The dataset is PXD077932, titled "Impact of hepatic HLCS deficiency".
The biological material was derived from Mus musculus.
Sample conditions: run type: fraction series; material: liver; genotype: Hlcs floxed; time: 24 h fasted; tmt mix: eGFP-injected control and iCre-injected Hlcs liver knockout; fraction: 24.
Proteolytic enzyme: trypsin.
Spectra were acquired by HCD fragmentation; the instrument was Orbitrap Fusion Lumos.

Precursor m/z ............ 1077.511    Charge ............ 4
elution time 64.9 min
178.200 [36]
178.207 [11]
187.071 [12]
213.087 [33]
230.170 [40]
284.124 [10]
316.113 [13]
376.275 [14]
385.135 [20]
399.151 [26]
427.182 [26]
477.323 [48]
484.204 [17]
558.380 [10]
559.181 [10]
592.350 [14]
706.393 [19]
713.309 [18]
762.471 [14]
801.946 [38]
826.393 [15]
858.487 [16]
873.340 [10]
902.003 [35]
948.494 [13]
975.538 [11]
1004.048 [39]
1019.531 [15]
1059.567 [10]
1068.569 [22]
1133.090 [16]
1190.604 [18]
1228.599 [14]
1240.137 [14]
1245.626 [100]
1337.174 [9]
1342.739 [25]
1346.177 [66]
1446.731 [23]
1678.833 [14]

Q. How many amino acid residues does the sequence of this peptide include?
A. Peptide length = 35 residues.

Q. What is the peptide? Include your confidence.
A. DAESVEC(cam)PDADSLNIPDVDEEGFSIK(tmt)PEANQNDTK(tmt) - 99%

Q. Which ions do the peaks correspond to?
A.
187.071 → b2
213.087 → int. PD
230.170 → intact tag
284.124 → int. PDA
316.113 → b3
376.275 → y1
385.135 → b4-H2O
399.151 → int. PDAD
427.182 → int. PDVD
477.323 → y2
484.204 → b5-H2O
558.380 → int. SIK(tmt)
592.350 → y3
706.393 → y4
801.946 → y10++
858.487 → y11++
902.003 → y12++
948.494 → y6
975.538 → y13++
1004.048 → y14++
1019.531 → y7
1059.567 → y15-H2O++
1068.569 → y15++
1133.090 → y16++
1190.604 → y17++
1228.599 → y9-NH3
1240.137 → y18++
1245.626 → y9
1337.174 → y20-H2O++
1346.177 → y20++